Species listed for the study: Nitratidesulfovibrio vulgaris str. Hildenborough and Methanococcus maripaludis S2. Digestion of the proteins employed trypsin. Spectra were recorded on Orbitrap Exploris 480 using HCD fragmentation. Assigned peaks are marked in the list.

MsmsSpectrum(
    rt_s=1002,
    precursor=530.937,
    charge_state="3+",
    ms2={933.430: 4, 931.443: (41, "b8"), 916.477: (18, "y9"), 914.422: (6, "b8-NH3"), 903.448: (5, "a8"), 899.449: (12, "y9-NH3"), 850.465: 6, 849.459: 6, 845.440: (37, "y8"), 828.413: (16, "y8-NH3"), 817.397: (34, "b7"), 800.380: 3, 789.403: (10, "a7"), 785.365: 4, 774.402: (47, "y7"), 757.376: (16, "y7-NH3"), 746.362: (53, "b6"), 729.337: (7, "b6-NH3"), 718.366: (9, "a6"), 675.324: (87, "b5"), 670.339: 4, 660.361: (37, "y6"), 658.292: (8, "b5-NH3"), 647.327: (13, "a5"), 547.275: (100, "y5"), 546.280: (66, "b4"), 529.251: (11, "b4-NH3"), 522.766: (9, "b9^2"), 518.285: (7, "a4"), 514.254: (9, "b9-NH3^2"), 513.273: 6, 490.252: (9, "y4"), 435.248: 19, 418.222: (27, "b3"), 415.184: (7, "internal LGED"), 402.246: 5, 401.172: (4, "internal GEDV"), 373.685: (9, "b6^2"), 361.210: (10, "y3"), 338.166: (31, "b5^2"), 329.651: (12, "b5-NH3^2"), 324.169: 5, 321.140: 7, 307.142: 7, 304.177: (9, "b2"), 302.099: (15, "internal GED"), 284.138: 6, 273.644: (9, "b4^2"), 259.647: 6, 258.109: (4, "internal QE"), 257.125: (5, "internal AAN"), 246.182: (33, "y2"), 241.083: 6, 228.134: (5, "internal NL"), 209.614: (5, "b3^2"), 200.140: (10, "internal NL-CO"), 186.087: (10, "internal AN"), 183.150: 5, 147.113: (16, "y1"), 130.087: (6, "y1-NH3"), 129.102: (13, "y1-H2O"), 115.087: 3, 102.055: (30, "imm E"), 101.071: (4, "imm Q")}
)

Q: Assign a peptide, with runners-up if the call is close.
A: RFNQEAANLGEDVK
Confidence: very high

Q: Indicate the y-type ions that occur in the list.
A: y1, y2, y3, y4, y5, y6, y7, y8 and y9.

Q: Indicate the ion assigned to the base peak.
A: m/z 547.275 is identified as y5, representing the last 5 residues (GEDVK), charge 1+.